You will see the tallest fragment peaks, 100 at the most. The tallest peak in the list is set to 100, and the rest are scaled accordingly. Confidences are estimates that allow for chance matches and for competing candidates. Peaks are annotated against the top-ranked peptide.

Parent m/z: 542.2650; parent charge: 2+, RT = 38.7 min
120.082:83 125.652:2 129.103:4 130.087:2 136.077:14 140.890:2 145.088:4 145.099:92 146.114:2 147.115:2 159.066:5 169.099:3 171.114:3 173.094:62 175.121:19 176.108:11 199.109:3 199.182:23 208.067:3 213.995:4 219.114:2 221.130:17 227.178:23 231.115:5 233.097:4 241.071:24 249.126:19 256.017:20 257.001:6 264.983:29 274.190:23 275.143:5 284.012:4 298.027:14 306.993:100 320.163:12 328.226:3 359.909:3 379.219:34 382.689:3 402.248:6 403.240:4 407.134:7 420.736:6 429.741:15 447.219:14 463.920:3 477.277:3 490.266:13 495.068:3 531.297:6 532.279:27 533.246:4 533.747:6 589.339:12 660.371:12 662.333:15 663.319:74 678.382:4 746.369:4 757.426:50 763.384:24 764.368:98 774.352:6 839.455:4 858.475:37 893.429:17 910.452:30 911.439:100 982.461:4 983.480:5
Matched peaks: [(120.082, "immonium F"), (145.099, "a(2)"), (173.094, "b(2)"), (175.121, "y(1)"), (219.114, "int(AF)"), (221.130, "int(FT-CO)"), (231.115, "int(FT-H2O)"), (233.097, "int(TM)"), (249.126, "int(FT)"), (274.190, "y(2)"), (320.163, "b(3)"), (382.689, "y(6)++"), (447.219, "y(7)-H2O++"), (532.279, "y(4)"), (533.747, "precursor-NH3++"), (663.319, "y(5)"), (764.368, "y(6)"), (893.429, "y(7)-H2O"), (911.439, "y(7)")]
Potential peptides: {"TAFTMEQ[Deamidated]VR": "99%"}
PTMs: deamidation on Q7 | Chemical formula: C46H74N12O16S | Mass error: +8.1 ppm | Backbone bonds with an ion: 6 of 8 | Protein's organism: Homo sapiens | Measured neutral mass: 1082.515 Da | Order not fixed by the main ion series: T1-A2, E6-Q7

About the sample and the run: The sample derives from Homo sapiens. Proteolysis: trypsin. Fragmentation by HCD.